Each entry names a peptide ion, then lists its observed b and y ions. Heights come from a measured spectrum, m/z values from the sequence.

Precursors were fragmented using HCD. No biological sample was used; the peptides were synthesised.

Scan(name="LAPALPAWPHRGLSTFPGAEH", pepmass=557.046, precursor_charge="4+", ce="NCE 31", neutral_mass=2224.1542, ions=[(156.077, 0.840, "y1"), (185.128, 0.290, "b2"), (255.619, 0.680, "y5(2+)"), (282.181, 0.450, "b3"), (285.119, 0.090, "y2"), (329.153, 0.060, "y6(2+)"), (353.218, 0.050, "b4"), (356.156, 0.070, "y3"), (413.178, 0.200, "y4"), (466.302, 0.020, "b5"), (469.237, 0.090, "y13(3+)"), (510.231, 1.000, "y5"), (527.795, 0.040, "b10(2+)"), (531.264, 0.030, "y14(3+)"), (587.294, 0.290, "y16(3+)"), (624.988, 0.110, "y17(3+)"), (634.357, 0.030, "b12(2+)"), (654.826, 0.060, "y12(2+)"), (657.299, 0.060, "y6"), (681.018, 0.080, "y19(3+)"), (703.352, 0.600, "y13(2+)"), (796.392, 0.070, "y14(2+)"), (831.910, 0.070, "y15(2+)"), (880.437, 0.490, "y16(2+)"), (936.979, 0.040, "y17(2+)"), (972.497, 0.030, "y18(2+)"), (1405.697, 0.020, "y13")])

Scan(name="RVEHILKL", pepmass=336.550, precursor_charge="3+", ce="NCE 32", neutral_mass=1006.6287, ions=[(132.102, 0.150, "y1"), (256.177, 0.110, "b2"), (260.197, 0.240, "y2"), (261.643, 0.220, "b4(2+)"), (318.185, 0.070, "b5(2+)"), (373.281, 0.060, "y3"), (374.727, 0.030, "b6(2+)"), (385.219, 0.600, "b3"), (522.278, 1.000, "b4"), (635.362, 0.150, "b5"), (748.446, 0.060, "b6")])

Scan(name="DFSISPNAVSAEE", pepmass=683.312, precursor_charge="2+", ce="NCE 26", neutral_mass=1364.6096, ions=[(148.060, 1.000, "y1"), (263.103, 0.220, "b2"), (277.103, 0.350, "y2"), (348.140, 0.100, "y3"), (350.135, 0.420, "b3"), (435.172, 0.300, "y4"), (463.219, 0.080, "b4"), (534.241, 0.120, "y5"), (550.251, 0.160, "b5"), (647.304, 0.170, "b6"), (816.373, 0.370, "y8"), (832.384, 0.150, "b8"), (903.405, 0.260, "y9"), (931.452, 0.190, "b9"), (1018.484, 0.050, "b10"), (1089.521, 0.080, "b11")])

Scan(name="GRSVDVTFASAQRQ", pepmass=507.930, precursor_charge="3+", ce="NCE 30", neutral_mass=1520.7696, ions=[(147.076, 0.540, "y1"), (251.640, 0.030, "y4(2+)"), (303.178, 0.090, "y2"), (358.190, 0.090, "b7(2+)"), (431.236, 0.260, "y3"), (502.273, 0.330, "y4"), (515.257, 0.450, "b5"), (546.278, 0.070, "b11(2+)"), (589.305, 1.000, "y5"), (614.326, 0.340, "b6"), (660.342, 0.670, "y6"), (688.357, 0.050, "b13(2+)"), (715.373, 0.510, "b7"), (807.411, 0.270, "y7"), (862.442, 0.220, "b8")])

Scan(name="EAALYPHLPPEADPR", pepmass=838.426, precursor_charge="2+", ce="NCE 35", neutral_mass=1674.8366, ions=[(175.119, 0.150, "y1"), (201.087, 0.040, "b2"), (272.124, 0.140, "b3"), (272.172, 1.000, "y2"), (385.208, 0.030, "b4"), (548.271, 0.020, "b5"), (781.384, 0.180, "y7"), (782.383, 0.090, "b7"), (894.468, 0.040, "y8"), (895.467, 0.060, "b8"), (1031.527, 0.020, "y9"), (1128.580, 0.100, "y10"), (1404.679, 0.020, "b13")])

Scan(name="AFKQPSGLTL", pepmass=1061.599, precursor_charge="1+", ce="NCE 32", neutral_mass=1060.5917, ions=[(219.113, 0.020, "b2"), (233.150, 0.080, "y2"), (347.208, 0.110, "b3"), (475.266, 0.510, "b4"), (490.287, 0.020, "y5"), (572.319, 0.040, "b5"), (587.340, 1.000, "y6"), (659.351, 0.030, "b6"), (715.398, 0.090, "y7"), (716.373, 0.030, "b7"), (829.457, 0.110, "b8"), (843.493, 0.110, "y8"), (930.504, 0.060, "b9"), (990.562, 0.020, "y9")])